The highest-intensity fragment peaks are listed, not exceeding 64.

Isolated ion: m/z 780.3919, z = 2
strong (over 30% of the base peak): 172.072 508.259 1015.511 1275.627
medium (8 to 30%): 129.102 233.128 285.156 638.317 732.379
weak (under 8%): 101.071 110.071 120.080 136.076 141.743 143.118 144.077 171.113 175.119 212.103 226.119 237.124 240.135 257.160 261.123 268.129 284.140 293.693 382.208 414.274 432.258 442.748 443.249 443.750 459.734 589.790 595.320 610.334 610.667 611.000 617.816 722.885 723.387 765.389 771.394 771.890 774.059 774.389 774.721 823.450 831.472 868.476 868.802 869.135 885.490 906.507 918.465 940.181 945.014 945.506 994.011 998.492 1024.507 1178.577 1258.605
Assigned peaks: 175.12 = y1; 432.26 = y4; 595.32 = y5; 732.38 = y6; 918.47 = y7; 459.73 = y7^2; 1015.51 = y8; 508.26 = y8^2; 1178.58 = y9; 589.79 = y9^2; 1275.63 = y10; 638.32 = y10^2; 172.07 = b2; 285.16 = b3; 382.21 = b4; 998.49 = y8-17; 1258.61 = y10-17; 268.13 = b3-17; 144.08 = a2; 257.16 = a3; 143.12 = GI-28 internal; 171.11 = GI internal; 233.13 = PY-28 internal; 261.12 = PY internal; 284.14 = PW internal; 110.07 = imm(H); 136.08 = imm(Y)
Likeliest peptide: NGIPYPWHYGVTR
Confidence in the match: confident, 99%
Theoretical neutral mass: 1558.7681 Da
Precursor mass error: +0.7 ppm
Matched intensity: 76%
Bond coverage: 9 of 12
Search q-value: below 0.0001
From protein: Glycosyl transferase family 2 (Amuc_2081, B2UPB9)
Measured neutral mass: 1558.769 Da
Residues the ladder does not order: N1-G2, G10-T12

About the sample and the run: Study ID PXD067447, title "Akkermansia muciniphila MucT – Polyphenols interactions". The sample was taken from Akkermansia muciniphila ATCC BAA-835. Conditions of this sample: strain: MucT (ATCC BAA-835); material: cells; medium: basal medium; treatment: vehicle control; time: 12 h. Proteolysis was carried out with trypsin. How were the spectra acquired? On Orbitrap Exploris 480, using HCD.